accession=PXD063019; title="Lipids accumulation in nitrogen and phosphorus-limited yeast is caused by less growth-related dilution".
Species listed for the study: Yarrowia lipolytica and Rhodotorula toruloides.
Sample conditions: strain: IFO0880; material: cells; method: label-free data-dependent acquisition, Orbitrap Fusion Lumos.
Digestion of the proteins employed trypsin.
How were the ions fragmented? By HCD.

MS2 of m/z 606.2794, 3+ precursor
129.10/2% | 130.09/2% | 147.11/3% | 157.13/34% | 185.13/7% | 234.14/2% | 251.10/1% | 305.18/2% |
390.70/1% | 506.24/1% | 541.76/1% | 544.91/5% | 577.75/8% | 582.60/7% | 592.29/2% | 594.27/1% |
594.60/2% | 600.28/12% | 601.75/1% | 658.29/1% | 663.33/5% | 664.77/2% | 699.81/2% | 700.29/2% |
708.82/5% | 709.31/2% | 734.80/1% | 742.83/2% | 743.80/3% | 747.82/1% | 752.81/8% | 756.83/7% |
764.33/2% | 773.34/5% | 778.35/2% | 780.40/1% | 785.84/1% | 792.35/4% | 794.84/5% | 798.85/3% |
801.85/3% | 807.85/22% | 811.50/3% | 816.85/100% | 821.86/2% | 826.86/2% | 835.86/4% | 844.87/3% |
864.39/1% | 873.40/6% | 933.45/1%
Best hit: AISETISWLDASAEASK plus a calcium ion in place of two protons (+37.947 Da), site not determined
Confidence: probable
Measured neutral mass: 1815.816 Da
Assigned peaks: 816.85: y15 2+; 157.13: a2; 807.85: y15-H2O 2+; 600.28: p-H2O 3+; 185.13: b2; 582.60: y16 3+; 873.40: y16 2+; 773.34: y14 2+; 663.33: y7; 708.82: y13 2+; 544.91: y15 3+; 147.11: y1; 305.18: y3; 764.33: y14-H2O 2+; 129.10: y1-H2O; 130.09: y1-NH3; 234.14: y2; 592.29: y6; 699.81: y13-H2O 2+; 658.29: y12 2+; 864.39: y16-H2O 2+; 601.75: y11 2+